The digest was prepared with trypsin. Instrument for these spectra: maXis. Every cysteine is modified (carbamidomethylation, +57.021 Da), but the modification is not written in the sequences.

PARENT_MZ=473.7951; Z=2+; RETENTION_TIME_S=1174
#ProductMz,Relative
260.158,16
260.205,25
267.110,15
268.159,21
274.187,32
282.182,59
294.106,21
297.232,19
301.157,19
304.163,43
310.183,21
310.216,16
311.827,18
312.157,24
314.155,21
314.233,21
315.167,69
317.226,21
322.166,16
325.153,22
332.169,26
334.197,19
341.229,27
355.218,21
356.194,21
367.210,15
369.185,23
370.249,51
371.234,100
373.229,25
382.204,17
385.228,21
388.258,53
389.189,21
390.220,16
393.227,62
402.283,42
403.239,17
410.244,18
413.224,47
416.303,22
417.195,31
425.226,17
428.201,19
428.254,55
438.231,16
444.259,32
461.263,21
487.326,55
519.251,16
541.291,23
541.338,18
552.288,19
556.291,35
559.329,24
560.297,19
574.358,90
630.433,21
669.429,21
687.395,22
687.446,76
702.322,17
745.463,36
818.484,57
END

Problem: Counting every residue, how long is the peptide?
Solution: Its length is 8 residues.

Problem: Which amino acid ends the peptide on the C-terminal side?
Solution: Lysine, i.e. K.

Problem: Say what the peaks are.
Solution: 388.26 is y3; 487.33 is y4; 574.36 is y5; 687.45 is y6; 818.48 is y7; 373.23 is b3; 559.33 is b5; 687.40 is b6; 370.25 is y3-H2O; 371.23 is y3-NH3; 669.43 is y6-H2O; 355.22 is b3-H2O; 315.17 is internal-SVQ; 428.25 is internal-LSVQ

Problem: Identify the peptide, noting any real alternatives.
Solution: {"KMLSVQLK": "99%"}